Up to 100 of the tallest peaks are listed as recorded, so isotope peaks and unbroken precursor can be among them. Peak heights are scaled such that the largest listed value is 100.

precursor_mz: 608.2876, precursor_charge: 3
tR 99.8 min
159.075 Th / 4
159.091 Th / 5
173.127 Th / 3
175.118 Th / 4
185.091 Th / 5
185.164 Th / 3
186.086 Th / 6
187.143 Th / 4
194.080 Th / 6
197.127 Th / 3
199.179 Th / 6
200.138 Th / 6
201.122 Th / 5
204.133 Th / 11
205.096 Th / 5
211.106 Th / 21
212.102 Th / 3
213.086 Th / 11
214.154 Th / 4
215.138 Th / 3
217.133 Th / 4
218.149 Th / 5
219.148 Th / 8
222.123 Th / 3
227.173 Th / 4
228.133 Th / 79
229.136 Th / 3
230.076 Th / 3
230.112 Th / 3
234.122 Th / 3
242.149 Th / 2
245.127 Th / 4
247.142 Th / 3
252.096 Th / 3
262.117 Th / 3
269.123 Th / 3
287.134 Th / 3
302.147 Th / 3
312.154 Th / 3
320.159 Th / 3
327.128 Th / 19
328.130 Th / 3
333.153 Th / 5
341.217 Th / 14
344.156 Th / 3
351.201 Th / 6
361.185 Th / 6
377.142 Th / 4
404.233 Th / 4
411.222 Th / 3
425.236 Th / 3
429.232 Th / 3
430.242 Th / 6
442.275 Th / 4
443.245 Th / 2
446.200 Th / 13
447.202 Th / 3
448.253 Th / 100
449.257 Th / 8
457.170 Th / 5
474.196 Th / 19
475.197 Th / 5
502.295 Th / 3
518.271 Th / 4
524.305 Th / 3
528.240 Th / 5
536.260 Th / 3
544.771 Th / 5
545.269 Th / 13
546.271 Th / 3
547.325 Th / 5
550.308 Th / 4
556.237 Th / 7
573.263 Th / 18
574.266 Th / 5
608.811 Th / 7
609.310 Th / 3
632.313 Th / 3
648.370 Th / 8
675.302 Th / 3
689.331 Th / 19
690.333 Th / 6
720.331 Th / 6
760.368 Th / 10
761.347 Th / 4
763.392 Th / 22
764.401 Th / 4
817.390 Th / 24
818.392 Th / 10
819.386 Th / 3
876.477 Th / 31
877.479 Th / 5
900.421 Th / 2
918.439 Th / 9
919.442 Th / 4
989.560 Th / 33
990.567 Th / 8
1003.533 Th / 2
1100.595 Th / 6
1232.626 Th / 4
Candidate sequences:
  PDNFVFGQTGAGNNWAK - 99%
Formula: C82H115N23O25; Calculated mass: 1821.8434 Da; Mass error: -1.4 ppm; Matched intensity: 34%; Backbone bonds with an ion: 12 of 16; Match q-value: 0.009; Measured neutral mass: 1821.841 Da; Residues the ladder does not order: P1-D2, G7-Q8, N14-W15, A16-K17
Ions assigned: y2 218.149, y4 518.271, y5 632.313, y6 689.331, y7 760.368, y8 817.390, y9 918.439, b2 213.086, b3 327.128, b4 474.196, b5 573.263, b6 720.331, y2-H2O 200.138, y2-NH3 201.122, y9-H2O 900.421, b4-NH3 457.170, b5-NH3 556.237, a2 185.091, a4 446.200, a5 545.269, internal GAG 186.086, internal TGA-H2O 212.102, internal TGA 230.112, internal GQT-H2O 269.123, internal GQT 287.134, internal FGQ 333.153, internal GQTG 344.156, internal NFV 361.185, internal DNF 377.142, imm(W) 159.091, b3 iso1 328.130, a4 iso1 447.202, b4 iso1 475.197, a5 iso1 546.271, b5 iso1 574.266, y6 iso1 690.333, y8 iso1 818.392, y9 iso1 919.442

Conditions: The proteins were cleaved with trypsin. The mass spectrometer used for acquisition was Q Exactive.